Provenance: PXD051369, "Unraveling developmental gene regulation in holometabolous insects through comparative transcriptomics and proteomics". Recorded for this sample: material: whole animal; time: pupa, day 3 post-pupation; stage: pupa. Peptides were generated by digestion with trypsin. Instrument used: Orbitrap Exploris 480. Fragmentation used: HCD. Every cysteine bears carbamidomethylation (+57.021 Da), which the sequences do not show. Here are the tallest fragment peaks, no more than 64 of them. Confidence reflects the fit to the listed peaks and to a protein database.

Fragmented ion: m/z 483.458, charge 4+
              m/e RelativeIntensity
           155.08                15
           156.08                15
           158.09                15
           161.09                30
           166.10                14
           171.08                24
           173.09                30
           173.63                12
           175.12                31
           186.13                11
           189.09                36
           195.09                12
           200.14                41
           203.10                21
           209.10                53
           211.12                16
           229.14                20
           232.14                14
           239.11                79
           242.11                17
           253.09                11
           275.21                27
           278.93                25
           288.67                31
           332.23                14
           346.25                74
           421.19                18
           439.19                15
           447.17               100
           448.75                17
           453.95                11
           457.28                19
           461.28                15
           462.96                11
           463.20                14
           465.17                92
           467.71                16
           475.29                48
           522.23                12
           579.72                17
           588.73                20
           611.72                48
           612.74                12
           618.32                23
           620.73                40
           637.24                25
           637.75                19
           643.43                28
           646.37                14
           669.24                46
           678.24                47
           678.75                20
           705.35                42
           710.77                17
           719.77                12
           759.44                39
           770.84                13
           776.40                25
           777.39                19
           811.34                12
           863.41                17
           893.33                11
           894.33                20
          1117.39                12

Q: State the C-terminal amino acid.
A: Lysine, symbol K.

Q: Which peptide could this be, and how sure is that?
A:
#1 HTAETM[Oxidation]EHDGDDTEAKK - confident

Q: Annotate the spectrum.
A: {"y3(2+)": 173.63, "a2": 211.12, "y4-H2O(2+)": 229.14, "b2": 239.11, "y2": 275.21, "y5(2+)": 288.67, "y3": 346.25, "b4-H2O": 421.19, "b4": 439.19, "y4-H2O": 457.28, "y4": 475.29, "b5-H2O": 522.23, "b11-H2O(2+)": 611.72, "b11(2+)": 620.73, "b12-H2O(2+)": 669.24, "b12(2+)": 678.24, "b13-H2O(2+)": 719.77, "y14(2+)": 811.34, "y8": 863.41}

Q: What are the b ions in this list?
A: b2, b4, b11 and b12.

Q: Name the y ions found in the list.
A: y2, y3, y4, y5, y8 and y14.

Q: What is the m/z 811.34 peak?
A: For m/z 811.34, the assignment is y14(2+): the last 14 residues (ETMEHDGDDTEAKK), charge 2+.

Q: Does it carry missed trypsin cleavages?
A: The sequence shows 1: after K16.